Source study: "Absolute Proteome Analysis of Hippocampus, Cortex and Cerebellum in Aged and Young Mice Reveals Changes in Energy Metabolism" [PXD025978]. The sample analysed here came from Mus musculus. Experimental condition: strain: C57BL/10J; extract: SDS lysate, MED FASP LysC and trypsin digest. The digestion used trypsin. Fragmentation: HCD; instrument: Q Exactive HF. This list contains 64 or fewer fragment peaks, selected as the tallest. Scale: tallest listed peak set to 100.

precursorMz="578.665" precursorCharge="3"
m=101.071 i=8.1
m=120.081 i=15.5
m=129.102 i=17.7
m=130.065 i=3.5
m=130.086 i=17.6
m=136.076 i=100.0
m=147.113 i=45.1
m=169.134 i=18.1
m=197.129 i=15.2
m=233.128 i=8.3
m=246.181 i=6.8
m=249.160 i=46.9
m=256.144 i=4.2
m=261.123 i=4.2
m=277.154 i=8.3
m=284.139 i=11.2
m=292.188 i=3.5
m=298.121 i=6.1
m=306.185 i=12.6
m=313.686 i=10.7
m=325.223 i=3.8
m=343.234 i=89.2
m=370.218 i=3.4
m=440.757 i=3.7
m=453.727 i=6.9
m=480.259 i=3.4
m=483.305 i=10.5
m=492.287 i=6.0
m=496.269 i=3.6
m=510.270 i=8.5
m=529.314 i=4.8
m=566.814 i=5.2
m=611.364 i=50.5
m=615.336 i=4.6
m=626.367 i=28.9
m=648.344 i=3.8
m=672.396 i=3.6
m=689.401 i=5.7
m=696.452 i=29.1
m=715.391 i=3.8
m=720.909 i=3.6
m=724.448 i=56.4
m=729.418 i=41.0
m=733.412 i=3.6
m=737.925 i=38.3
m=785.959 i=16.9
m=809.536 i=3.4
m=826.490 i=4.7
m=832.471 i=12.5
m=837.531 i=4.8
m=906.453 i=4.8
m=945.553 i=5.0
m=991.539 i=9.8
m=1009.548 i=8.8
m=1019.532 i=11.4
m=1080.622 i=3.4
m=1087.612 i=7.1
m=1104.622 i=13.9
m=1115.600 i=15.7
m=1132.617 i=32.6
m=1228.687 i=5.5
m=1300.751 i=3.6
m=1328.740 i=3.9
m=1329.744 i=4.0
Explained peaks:
120.081,immonium F
129.102,y1-H2O
130.086,y1-NH3
136.076,immonium Y
147.113,y1
169.134,int VP-CO
197.129,int VP
246.181,y2
249.160,a2
256.144,int PW-CO
277.154,b2
284.139,int PW
313.686,y5 2+
325.223,y3-H2O
343.234,y3
480.259,int VPWP
496.269,b8-H2O 2+
529.314,y4
626.367,y5
648.344,b5
672.396,y11 2+
720.909,y12-NH3 2+
729.418,y12 2+
785.959,y13 2+
826.490,y7
991.539,b8-H2O
1009.548,b8
Candidate peptides:
  YLNTRLFTVPWPVK (confidence 99%)
Share of listed intensity explained: 57%; Bond coverage: 11 of 13; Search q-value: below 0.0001; Residues the ladder does not order: T4-R5, L6-F7
Probable co-eluting peptide: NRVLQIIPYEFNRVIIPVK (4+), giving b3 370.218, b4 483.305, b5 611.364, b6 724.448, b7 837.531